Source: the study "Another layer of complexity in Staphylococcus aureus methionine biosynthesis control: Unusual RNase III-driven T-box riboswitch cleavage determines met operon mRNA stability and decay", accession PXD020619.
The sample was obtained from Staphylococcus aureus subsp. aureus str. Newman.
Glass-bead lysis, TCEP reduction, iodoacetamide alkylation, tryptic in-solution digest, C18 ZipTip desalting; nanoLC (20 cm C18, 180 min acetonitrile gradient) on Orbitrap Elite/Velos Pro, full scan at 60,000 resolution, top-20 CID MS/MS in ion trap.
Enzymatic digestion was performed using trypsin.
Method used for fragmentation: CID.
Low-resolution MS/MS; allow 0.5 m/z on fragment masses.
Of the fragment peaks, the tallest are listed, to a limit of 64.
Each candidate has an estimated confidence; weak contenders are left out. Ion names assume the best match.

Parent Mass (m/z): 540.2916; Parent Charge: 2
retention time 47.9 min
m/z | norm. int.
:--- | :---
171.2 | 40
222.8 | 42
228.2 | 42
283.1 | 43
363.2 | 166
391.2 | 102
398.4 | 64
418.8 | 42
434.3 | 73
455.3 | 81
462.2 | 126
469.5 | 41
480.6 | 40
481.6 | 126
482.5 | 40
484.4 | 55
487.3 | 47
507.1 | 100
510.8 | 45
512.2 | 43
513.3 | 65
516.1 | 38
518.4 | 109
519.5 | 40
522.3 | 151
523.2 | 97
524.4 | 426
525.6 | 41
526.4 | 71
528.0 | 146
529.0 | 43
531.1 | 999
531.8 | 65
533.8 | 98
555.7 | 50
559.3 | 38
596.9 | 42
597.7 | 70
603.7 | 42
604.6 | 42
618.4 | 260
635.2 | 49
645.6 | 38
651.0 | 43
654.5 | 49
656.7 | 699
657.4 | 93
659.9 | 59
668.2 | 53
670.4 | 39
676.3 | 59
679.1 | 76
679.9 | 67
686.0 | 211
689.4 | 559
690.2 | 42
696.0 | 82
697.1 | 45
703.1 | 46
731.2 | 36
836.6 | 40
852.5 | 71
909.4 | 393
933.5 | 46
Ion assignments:
618.4 → y6
689.4 → y7 +A
852.5 → y8 +Y
909.4 → y9 +G
455.3 → y9 2+
171.2 → b2 +GL
228.2 → b3 +G
391.2 → b4 +Y
462.2 → b5 +A
933.5 → b10
513.3 → y5-H2O
363.2 → a4
434.3 → a5
531.1 → parent-H2O 2+
Hits:
- GLGYASAEALK, 99%
Modifications: none
Elemental formula: C48H78N12O16
Backbone bonds with an ion: 5 of 10
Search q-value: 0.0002
Organism: Staphylococcus aureus
Measured neutral mass: 1078.569 Da